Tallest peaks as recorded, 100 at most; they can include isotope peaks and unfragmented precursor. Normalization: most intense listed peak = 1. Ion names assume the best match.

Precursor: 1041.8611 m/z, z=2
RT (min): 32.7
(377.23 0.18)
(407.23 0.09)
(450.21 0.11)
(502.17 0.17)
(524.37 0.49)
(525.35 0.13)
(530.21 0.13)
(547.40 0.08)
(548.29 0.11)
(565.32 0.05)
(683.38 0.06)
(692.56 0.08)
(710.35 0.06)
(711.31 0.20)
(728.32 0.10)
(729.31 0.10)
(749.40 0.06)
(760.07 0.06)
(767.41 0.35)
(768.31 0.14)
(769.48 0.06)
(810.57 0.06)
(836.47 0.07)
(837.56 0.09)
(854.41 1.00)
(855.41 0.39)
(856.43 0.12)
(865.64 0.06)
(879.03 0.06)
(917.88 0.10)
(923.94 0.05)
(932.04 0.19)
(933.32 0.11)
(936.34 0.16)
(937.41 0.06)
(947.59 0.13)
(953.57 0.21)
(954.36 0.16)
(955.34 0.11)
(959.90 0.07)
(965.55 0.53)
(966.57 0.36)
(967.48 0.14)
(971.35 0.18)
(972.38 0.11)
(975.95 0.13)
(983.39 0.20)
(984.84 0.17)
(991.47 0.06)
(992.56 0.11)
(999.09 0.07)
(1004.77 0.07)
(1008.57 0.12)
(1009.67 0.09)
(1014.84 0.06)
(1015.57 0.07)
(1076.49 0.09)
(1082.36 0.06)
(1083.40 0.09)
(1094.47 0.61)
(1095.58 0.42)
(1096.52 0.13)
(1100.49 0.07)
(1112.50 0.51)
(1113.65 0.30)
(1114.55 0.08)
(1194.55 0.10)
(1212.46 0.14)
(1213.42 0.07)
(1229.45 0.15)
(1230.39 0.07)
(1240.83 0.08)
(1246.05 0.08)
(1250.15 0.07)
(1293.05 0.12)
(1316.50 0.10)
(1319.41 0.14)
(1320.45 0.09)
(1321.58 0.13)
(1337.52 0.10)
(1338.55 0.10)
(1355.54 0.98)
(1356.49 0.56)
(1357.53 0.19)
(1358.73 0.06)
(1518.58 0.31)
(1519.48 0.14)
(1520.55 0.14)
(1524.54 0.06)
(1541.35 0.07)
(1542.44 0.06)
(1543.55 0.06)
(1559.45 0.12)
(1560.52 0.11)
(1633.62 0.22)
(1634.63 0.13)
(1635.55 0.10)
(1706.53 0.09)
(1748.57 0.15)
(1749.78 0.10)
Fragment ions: y3 +TTR (377.23), y4 +F (524.37), y5 +Y(ph) (767.41), y6 +S (854.41), y7 +E (983.39), y8 +E (1112.50), y9 +Y(ph) (1355.54), y10 +Y (1518.58), y10++ (760.07), y11 +D (1633.62), y12 +D (1748.57), y13++ +N (932.04), b4 (450.21), b5 +D (565.32), b6 +Y (728.32), b7 +Y(ph) (971.35), b8 +E (1100.49), b9 +E (1229.45), b10 +S (1316.50), b11 +Y(ph) (1559.45), b12 +F (1706.53), y5-H2O (749.40), y6-H2O (836.47), y9-H2O (1337.52), b5-NH3 (548.29), b6-H2O (710.35), b6-NH3 (711.31), b8-H2O (1082.36), b8-NH3 (1083.40), b9-NH3 (1212.46), b11-H2O (1541.35), y4 isotope (525.35), y5 isotope (768.31), y6 isotope (855.41), b7 isotope (972.38), y8 isotope (1113.65), b9-NH3 isotope (1213.42), b9 isotope (1230.39), y9 isotope (1356.49), y10 isotope (1519.48), b11 isotope (1560.52), y11 isotope (1634.63)
Sequences that fit:
1. GYNDDYY(ph)EESY(ph)FTTR (0.99)
Modified residues: phosphorylation on Y7 and phosphorylation on Y11
Mass error: +5.2 ppm
Backbone bonds with an ion: 11 of 14
From protein: Emerin (EMD, P50402)
Residues: 89-103
Protein's organism: Homo sapiens
Precursor neutral mass: 2081.708 Da

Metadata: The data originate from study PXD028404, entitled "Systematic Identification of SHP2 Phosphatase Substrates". The sample originates from Homo sapiens. The study identifies direct substrates of the tyrosine phosphatase SHP2 (PTPN11) by combining three phosphoproteomic experiments in SHP2-knockout HEK293 cells re-expressing wild-type or substrate-trapping (C459S/D425A) SHP2 after EGF stimulation. The experiments are pull-down of the trapping mutant complex, global phosphotyrosine profiling, and an in vitro dephosphorylation assay of vanadate-released trapped substrates. DOK1 pull-downs were used for validation. The proteins had been digested by trypsin. Which instrument and fragmentation? LTQ Orbitrap Velos and CID. Fragment tolerance: 0.5 m/z.